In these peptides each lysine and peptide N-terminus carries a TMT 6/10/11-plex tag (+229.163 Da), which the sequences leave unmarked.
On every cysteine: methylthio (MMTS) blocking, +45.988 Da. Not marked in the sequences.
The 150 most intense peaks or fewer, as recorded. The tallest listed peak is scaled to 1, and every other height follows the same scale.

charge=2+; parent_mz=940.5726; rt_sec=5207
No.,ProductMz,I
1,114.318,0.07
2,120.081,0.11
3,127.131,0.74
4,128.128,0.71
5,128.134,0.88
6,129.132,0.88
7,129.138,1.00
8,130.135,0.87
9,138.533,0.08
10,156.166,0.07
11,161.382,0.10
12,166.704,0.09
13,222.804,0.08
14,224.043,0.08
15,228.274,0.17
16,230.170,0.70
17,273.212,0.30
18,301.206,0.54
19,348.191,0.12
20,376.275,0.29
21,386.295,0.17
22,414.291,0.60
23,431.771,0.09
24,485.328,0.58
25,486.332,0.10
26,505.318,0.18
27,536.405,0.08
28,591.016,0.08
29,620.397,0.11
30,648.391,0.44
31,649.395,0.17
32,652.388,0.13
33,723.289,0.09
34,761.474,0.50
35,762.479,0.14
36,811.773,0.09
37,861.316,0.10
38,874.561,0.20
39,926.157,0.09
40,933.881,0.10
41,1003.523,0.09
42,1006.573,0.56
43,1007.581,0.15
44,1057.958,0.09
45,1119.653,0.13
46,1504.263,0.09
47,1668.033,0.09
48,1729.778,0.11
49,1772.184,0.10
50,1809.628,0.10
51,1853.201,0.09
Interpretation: AIAYLLPSGLFEK (prob. 99%)
Modifications: only the fixed ones; Molecular formula: C85[13C]8H148N16[15N]2O22; Theoretical neutral mass: 1879.1225 Da; Cleavages seen: 9 of 12; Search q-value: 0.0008; Protein match: Small ribosomal subunit protein uS9m (MRPS9, G1T8K1)
Fragment ions: [(376.275, "y1"), (505.318, "y2"), (652.388, "y3"), (1006.573, "y7"), (1119.653, "y8"), (301.206, "b1"), (414.291, "b2"), (485.328, "b3"), (648.391, "b4"), (761.474, "b5"), (874.561, "b6"), (273.212, "a1"), (386.295, "a2"), (620.397, "a4"), (348.191, "IAY internal"), (120.081, "imm. F"), (230.170, "tag ion"), (127.131, "tag reporter"), (128.128, "tag reporter"), (128.134, "tag reporter"), (129.132, "tag reporter"), (129.138, "tag reporter"), (130.135, "tag reporter"), (486.332, "b3 M+1"), (649.395, "b4 M+1"), (762.479, "b5 M+1"), (1007.581, "y7 M+1")]

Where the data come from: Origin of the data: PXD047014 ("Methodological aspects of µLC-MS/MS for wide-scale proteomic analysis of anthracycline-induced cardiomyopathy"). The biological source of the sample is Oryctolagus cuniculus. Conditions of this sample: strain: New Zealand White; material: left ventricular myocardium; tmt channels: daunorubicin-treated and saline control, 3 animals each. Digestion protease: trypsin. The instrument was Q Exactive, and the fragmentation method was HCD.